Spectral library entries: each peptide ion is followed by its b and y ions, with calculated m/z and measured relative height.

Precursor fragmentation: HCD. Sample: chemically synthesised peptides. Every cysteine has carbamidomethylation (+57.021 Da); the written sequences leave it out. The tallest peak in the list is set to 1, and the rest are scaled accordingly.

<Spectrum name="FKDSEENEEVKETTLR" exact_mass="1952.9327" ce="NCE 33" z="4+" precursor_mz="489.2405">
<mz_array>175.12 276.17 288.20 304.14 368.66 374.22 389.25 391.20 423.76 478.23 488.28 490.30 552.80 602.96 607.27 609.82 619.34 674.34 736.31 738.86 747.44 846.50 850.36 975.55</mz_array>
<intensity_array>0.33 0.19 0.30 0.07 0.04 0.43 0.31 0.11 0.45 0.10 0.16 0.64 0.42 0.09 0.25 0.55 1.00 0.16 0.14 0.03 0.57 0.22 0.06 0.06</intensity_array>
<annotation>"y1" "b2" "y2" "b5++" "b6++" "y6++" "y3" "b3" "y7++" "b4" "y8++" "y4" "y9++" "y15+++" "b5" "y10++" "y5" "y11++" "b6" "y12++" "y6" "y7" "b7" "y8"</annotation>
</Spectrum>

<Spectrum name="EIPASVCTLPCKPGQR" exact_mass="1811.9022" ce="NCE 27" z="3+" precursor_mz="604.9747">
<mz_array>243.13 421.72 457.25 608.80 658.33 701.85 737.37 785.90 842.43</mz_array>
<intensity_array>0.10 0.08 0.10 0.10 0.07 0.32 0.20 1.00 0.17</intensity_array>
<annotation>"b2" "y7++" "y4" "y10++" "y11++" "y12++" "y13++" "y14++" "y7"</annotation>
</Spectrum>

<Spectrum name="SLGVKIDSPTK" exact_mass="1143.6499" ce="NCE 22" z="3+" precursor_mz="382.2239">
<mz_array>147.11 201.12 345.21 394.73 432.25 444.26 472.77 529.32 547.27 660.36 788.45</mz_array>
<intensity_array>0.02 0.10 0.02 0.13 0.04 0.02 1.00 0.06 0.04 0.06 0.03</intensity_array>
<annotation>"y1" "b2" "y3" "y7++" "y4" "y8++" "y9++" "y10++" "y5" "y6" "y7"</annotation>
</Spectrum>

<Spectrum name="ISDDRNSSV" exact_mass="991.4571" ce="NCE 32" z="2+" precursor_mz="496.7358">
<mz_array>118.09 201.12 205.12 562.29 587.28 677.32 701.32 788.35 792.35 875.39 879.38</mz_array>
<intensity_array>0.05 0.11 0.06 0.06 0.01 0.24 0.03 0.06 0.42 0.07 1.00</intensity_array>
<annotation>"y1" "b2" "y2" "y5" "b5" "y6" "b6" "b7" "y7" "b8" "y8"</annotation>
</Spectrum>

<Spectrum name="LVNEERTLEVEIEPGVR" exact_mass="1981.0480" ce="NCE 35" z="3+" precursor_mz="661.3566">
<mz_array>175.12 213.16 214.63 274.19 327.20 331.21 421.72 428.26 542.79 557.30 670.39 699.39 741.39 763.91 799.43 828.43 842.44 885.46 898.50 934.99 955.52 1027.54 1084.56 1140.63 1183.63 1241.67 1312.67</mz_array>
<intensity_array>0.17 0.22 0.08 0.01 0.03 0.06 0.01 1.00 0.04 0.18 0.26 0.05 0.02 0.13 0.19 0.08 0.04 0.68 0.10 0.13 0.03 0.05 0.13 0.01 0.03 0.02 0.06</intensity_array>
<annotation>"y1" "b2" "y4++" "y2" "b3" "y3" "b7++" "y4" "b9++" "y5" "y6" "y12++" "b6" "y13++" "y7" "y14++" "b7" "y15++" "y8" "y16++" "b8" "y9" "b9" "y10" "b10" "y11" "b11"</annotation>
</Spectrum>

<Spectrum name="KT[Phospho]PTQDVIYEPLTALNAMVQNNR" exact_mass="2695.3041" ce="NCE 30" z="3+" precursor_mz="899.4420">
<mz_array>175.12 289.16 310.12 403.20 531.26 630.33 721.38 751.30 761.37 832.41 850.37 946.45 963.45 968.48 1059.54 1126.52 1130.57 1231.62 1255.56 1441.76 1465.70</mz_array>
<intensity_array>0.07 0.05 0.08 0.15 0.38 0.45 0.15 0.08 0.65 0.47 0.18 1.00 0.34 0.09 0.45 0.12 0.27 0.24 0.47 0.12 0.05</intensity_array>
<annotation>"y1" "y2" "b2" "y3" "y4" "y5" "y13++" "b6" "y6" "y7" "b7" "y8" "b8" "b17++" "y9" "b9" "y10" "y11" "b10" "y13" "b12"</annotation>
</Spectrum>

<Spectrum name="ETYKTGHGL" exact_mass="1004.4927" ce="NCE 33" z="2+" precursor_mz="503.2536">
<mz_array>132.10 189.12 231.10 306.68 326.18 340.67 383.20 388.21 394.16 409.20 437.71 438.73 484.25 522.26 612.35 623.30 680.33 775.41 817.38 874.41 876.46</mz_array>
<intensity_array>0.12 0.37 0.24 0.16 0.44 0.02 0.29 0.32 0.01 0.07 0.37 0.30 1.00 0.03 0.90 0.02 0.03 0.73 0.07 0.05 0.12</intensity_array>
<annotation>"y1" "y2" "b2" "y6++" "y3" "b6++" "y4" "y7++" "b3" "b7++" "b8++" "y8++" "y5" "b4" "y6" "b5" "b6" "y7" "b7" "b8" "y8"</annotation>
</Spectrum>

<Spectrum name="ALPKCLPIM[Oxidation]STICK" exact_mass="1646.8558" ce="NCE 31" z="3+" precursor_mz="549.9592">
<mz_array>147.11 185.13 282.18 307.14 342.20 378.17 390.73 420.23 483.24 521.28 570.31 608.31 683.39 683.85 732.37 755.34 868.43 893.53 965.48 1078.56 1238.59</mz_array>
<intensity_array>0.11 0.47 0.02 0.44 0.06 0.07 0.19 0.18 0.30 0.14 0.10 0.65 0.53 0.12 1.00 0.76 0.11 0.07 0.46 0.10 0.19</intensity_array>
<annotation>"y1" "b2" "b3" "y2" "b6++" "y6++" "b7++" "y3" "y8++" "y4" "b5" "y5" "b6" "y11++" "y12++" "y6" "y7" "b8" "y8" "y9" "y10"</annotation>
</Spectrum>

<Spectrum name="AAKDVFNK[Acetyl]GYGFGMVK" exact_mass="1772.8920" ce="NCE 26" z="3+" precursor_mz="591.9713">
<mz_array>143.08 147.11 246.18 271.18 377.22 386.20 401.20 434.24 458.75 485.27 487.26 514.77 568.79 571.79 581.31 632.34 638.33 645.32 746.38 801.40 814.40 816.42 851.93 858.42 916.49 973.51 1028.52 1142.57</mz_array>
<intensity_array>0.04 0.13 0.11 0.02 0.02 0.04 0.07 0.12 0.37 0.18 0.08 0.17 0.02 0.07 0.12 0.18 0.76 0.06 0.12 0.41 0.02 0.13 0.05 1.00 0.02 0.10 0.09 0.02</intensity_array>
<annotation>"b2" "y1" "y2" "b3" "y3" "b4" "y7++" "y4" "b8++" "b5" "b9++" "y9++" "b10++" "y10++" "y5" "b6" "y6" "y11++" "b7" "y7" "b15++" "y14++" "y15++" "y8" "b8" "b9" "y9" "y10"</annotation>
</Spectrum>

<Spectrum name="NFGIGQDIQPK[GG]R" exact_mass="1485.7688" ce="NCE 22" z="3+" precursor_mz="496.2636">
<mz_array>175.12 257.66 262.12 319.14 321.69 378.23 417.26 432.22 435.74 489.25 499.77 514.31 528.28 584.83 613.34 617.30 642.37 686.87 732.33 755.45 845.42 870.48 1055.56</mz_array>
<intensity_array>0.04 0.10 0.27 0.13 0.03 0.03 0.02 0.08 0.02 0.02 0.04 0.89 0.40 0.14 1.00 0.02 0.36 0.09 0.20 0.06 0.04 0.08 0.02</intensity_array>
<annotation>"y1" "y3++" "b2" "b3" "y4++" "y5++" "y2" "b4" "y6++" "b5" "y7++" "y3" "y8++" "y9++" "y10++" "b6" "y4" "y11++" "b7" "y5" "b8" "y6" "y8"</annotation>
</Spectrum>

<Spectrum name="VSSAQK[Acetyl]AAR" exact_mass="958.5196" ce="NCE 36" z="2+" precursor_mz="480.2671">
<mz_array>175.12 187.11 246.16 308.18 317.19 343.70 487.30 615.36 686.39 773.43 860.46</mz_array>
<intensity_array>0.34 0.25 0.15 0.05 0.23 0.05 0.52 0.64 0.39 1.00 0.81</intensity_array>
<annotation>"y1" "b2" "y2" "y5++" "y3" "y6++" "y4" "y5" "y6" "y7" "y8"</annotation>
</Spectrum>

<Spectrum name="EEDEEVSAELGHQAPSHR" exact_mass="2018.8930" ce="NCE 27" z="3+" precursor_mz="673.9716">
<mz_array>175.12 259.09 374.12 416.71 445.22 496.26 501.77 503.16 566.29 567.30 601.80 632.20 645.32 694.86 695.36 731.27 759.38 823.90 832.42 881.41 889.44 945.93 1002.52</mz_array>
<intensity_array>0.03 0.11 0.12 0.03 0.05 0.10 0.08 0.02 0.07 0.08 0.17 0.02 1.00 0.57 0.43 0.01 0.34 0.11 0.02 0.28 0.04 0.02 0.02</intensity_array>
<annotation>"y1" "b2" "b3" "y7++" "y8++" "y4" "y9++" "b4" "y10++" "y5" "y11++" "b5" "y12++" "y13++" "y6" "b6" "y14++" "y15++" "y7" "y16++" "y8" "y17++" "y9"</annotation>
</Spectrum>

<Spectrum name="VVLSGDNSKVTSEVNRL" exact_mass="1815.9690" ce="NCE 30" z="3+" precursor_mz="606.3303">
<mz_array>132.10 199.14 288.20 312.23 399.26 402.25 501.31 523.30 623.84 630.36 681.35 709.87 717.39 753.38 809.92 818.44 843.44 859.46 900.48 917.51 999.55 1045.60 1132.63</mz_array>
<intensity_array>0.07 0.43 0.02 0.05 0.01 0.04 0.05 0.01 0.06 0.05 0.03 0.20 0.10 0.63 1.00 0.20 0.01 0.11 0.02 0.14 0.01 0.03 0.02</intensity_array>
<annotation>"y1" "b2" "y2" "b3" "b4" "y3" "y4" "y9++" "y11++" "y5" "y12++" "y13++" "y6" "y14++" "y15++" "y7" "b16++" "y16++" "b9" "y8" "b10" "y9" "y10"</annotation>
</Spectrum>